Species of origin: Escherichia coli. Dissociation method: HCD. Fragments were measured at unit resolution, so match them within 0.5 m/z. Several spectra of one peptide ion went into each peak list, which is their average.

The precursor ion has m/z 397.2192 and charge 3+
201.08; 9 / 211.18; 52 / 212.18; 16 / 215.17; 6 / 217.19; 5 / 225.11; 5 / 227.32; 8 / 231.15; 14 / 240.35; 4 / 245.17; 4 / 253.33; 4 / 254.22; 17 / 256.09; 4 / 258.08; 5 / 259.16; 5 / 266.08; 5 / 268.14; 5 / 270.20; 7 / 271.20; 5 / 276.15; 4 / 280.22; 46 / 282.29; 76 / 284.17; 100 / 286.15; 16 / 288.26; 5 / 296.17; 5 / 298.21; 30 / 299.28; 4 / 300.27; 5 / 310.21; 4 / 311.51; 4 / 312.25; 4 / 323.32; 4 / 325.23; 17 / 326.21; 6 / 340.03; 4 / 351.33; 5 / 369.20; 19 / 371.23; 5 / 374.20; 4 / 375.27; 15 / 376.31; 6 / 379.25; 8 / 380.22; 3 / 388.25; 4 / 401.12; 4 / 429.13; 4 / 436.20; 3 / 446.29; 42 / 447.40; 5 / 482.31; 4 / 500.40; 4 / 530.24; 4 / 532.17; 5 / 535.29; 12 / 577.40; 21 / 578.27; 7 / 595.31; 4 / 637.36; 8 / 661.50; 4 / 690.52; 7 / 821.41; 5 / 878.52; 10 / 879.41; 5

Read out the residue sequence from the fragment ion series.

The precursor m/z of 397.2192 at charge 3+ translates to a neutral mass of 1188.636 Da.

Starting from water plus a proton (19.018), the y series reads from the C-terminus:
y2 288.26: +269.24 = possibly L/I + R (order not shown)
y3 375.27: +87.01 = S
y4 446.29: +71.02 = A
y5 577.40: +131.11 = M
y6 690.52: +113.12 = L/I
y7 821.41: +130.89 = M
y8 878.52: +57.11 = G
Subtracting the last y ion from MH+: 311.12 = a gap, not read here

b series, reading in from the N-terminus, initial value a proton (1.007):
b2 215.17: +214.16 = possibly D + V, or L/I + T (order not shown)
b3 312.25: +97.08 = P
b4 369.20: +56.95 = G

Putting the steps together: <gap 214.16>PGMLMAS<gap 269.24>. This is not a full sequence. L stands for leucine or isoleucine, which have the same mass.

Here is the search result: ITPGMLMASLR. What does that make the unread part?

IT accounts for the 214.16 gap (calc. 214.132).
LR accounts for the 269.24 gap (calc. 269.185).
Its calculated mass is 1188.636 Da, and the precursor gives 1188.636.

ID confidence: 0.99
Explained peaks: 288.26 [y2], 375.27 [y3], 446.29 [y4], 577.40 [y5], 690.52 [y6], 821.41 [y7], 878.52 [y8], 215.17 [b2], 312.25 [b3], 369.20 [b4], 270.20 [y2-H2O], 280.22 [y5-H2O++], 482.31 [b5-H2O], 298.21 [b6-H2O++], 284.17 [a3], 447.40 [y4 isotope], 578.27 [y5 isotope], 879.41 [y8 isotope]